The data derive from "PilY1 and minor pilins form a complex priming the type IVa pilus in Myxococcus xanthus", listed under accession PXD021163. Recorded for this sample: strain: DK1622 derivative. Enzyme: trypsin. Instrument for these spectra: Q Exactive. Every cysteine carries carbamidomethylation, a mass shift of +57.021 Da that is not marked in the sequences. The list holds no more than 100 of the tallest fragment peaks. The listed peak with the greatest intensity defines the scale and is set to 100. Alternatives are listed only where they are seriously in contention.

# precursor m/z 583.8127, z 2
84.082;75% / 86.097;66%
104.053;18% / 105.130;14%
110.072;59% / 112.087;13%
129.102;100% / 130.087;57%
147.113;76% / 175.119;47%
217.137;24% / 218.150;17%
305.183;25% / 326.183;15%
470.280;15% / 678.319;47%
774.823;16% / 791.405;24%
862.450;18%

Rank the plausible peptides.
1) RYTQELASAK [99%]

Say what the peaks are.
147.113 is y1 | 218.150 is y2 | 305.183 is y3 | 678.319 is b5 | 791.405 is b6 | 862.450 is b7 | 129.102 is y1-H2O | 130.087 is y1-NH3 | 84.082 is imm. K-NH3 | 86.097 is imm. L/I | 112.087 is imm. R-NH3

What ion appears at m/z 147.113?
The m/z 147.113 peak is y1, meaning the last residue (K), charge 1+.

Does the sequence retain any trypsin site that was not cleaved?
1, on the C-terminal side of R1.

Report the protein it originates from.
Rossmann fold nucleotide-binding protein (MXAN_2885, Q1D8C7), residues 32 to 41.

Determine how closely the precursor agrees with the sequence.
Theoretical m/z = 583.8118, thus error = +1.5 ppm.